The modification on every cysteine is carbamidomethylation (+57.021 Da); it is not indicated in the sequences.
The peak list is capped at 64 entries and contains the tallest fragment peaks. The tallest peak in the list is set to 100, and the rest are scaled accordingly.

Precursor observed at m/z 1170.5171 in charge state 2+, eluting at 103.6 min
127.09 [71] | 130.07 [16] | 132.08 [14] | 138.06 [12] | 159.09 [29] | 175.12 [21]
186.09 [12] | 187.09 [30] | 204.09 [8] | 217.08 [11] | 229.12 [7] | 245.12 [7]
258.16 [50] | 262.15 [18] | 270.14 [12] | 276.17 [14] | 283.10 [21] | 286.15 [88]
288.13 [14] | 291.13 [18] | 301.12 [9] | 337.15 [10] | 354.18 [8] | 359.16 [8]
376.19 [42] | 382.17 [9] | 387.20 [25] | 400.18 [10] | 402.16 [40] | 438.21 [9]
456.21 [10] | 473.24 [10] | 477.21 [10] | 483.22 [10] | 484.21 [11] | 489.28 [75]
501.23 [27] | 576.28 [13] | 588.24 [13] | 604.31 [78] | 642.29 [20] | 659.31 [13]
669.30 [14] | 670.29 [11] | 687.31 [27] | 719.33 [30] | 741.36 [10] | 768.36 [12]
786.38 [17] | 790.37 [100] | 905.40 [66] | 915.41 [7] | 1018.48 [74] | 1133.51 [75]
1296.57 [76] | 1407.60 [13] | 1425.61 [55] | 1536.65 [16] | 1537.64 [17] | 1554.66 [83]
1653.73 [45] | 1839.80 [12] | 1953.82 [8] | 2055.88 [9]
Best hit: VWTS[Formyl]GQVEEYDLDADDINSR [85%]
Chemical formula: C99H146N26O40 | Calculated mass: 2339.0190 Da | Precursor error: +0.3 ppm | Bond coverage: 16 of 19 | Protein: Aquaporin-1 (Aqp1, Q02013) | Location: 244-263 | Observed mass: 2339.020 Da | Order taken from the database: V1-W2, S4-Q6
Peak annotations: 790.37 -> y7 | 286.15 -> b2 | 1554.66 -> y13 | 604.31 -> y5 | 1296.57 -> y11 | 489.28 -> y4 | 1133.51 -> y10 | 1018.48 -> y9 | 905.40 -> y8 | 1425.61 -> y12 | 258.16 -> a2 | 1653.73 -> y14 | 376.19 -> y3 | 402.16 -> TS[Formyl]GQ internal | 719.33 -> y6 | 159.09 -> imm. W | 687.31 -> b6 | 387.20 -> b3 | 283.10 -> S[Formyl]GQ-H2O internal | 175.12 -> y1 | 262.15 -> y2 | 1537.64 -> y13-NH3 | 786.38 -> b7 | 1536.65 -> y13-H2O | 288.13 -> WT internal | 669.30 -> b6-H2O | 659.31 -> a6 | 1407.60 -> y12-H2O | 186.09 -> GQ internal | 768.36 -> b7-H2O | 670.29 -> b6-NH3 | 217.08 -> TS[Formyl] internal | 400.18 -> S[Formyl]GQV internal | 301.12 -> S[Formyl]GQ internal | 1953.82 -> y17 | 359.16 -> y3-NH3 | 229.12 -> VE internal | 245.12 -> y2-NH3

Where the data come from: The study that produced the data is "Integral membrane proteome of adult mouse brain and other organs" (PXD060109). The sample was sourced from Mus musculus. Recorded for this sample: genotype: wild type; material: heart; extract: integral membrane fraction (carbonate-extracted); time: adult. Cleaved with trypsin.